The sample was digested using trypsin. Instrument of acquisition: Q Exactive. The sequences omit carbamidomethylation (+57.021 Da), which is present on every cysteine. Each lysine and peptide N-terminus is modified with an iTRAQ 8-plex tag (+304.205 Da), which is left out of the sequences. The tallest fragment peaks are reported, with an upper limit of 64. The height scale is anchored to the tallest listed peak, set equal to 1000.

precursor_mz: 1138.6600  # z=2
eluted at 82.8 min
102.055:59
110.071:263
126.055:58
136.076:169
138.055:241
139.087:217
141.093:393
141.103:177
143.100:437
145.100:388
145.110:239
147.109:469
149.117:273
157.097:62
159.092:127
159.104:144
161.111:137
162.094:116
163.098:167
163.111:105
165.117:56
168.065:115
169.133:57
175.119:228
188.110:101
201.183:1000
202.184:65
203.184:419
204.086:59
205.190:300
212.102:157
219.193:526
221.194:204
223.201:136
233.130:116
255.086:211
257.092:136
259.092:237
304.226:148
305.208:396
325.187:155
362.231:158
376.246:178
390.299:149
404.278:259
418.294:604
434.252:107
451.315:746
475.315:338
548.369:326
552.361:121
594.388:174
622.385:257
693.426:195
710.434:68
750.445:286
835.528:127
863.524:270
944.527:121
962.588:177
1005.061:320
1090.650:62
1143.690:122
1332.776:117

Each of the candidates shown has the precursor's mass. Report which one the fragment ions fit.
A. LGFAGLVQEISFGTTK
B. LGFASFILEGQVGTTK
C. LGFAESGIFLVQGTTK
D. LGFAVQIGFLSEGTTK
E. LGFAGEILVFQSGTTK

A, peptide LGFAGLVQEISFGTTK.

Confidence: firm, 99%
Matched peaks:
  102.055 immonium E
  305.208 intact tag
  390.299 a1
  418.294 b1
  451.315 y1
  475.315 b2
  552.361 y2
  594.388 a3
  622.385 b3
  693.426 b4
  710.434 y4
  750.445 b5
  835.528 a6
  863.524 b6
  944.527 y6
  962.588 b7
  1090.650 b8
  1332.776 b10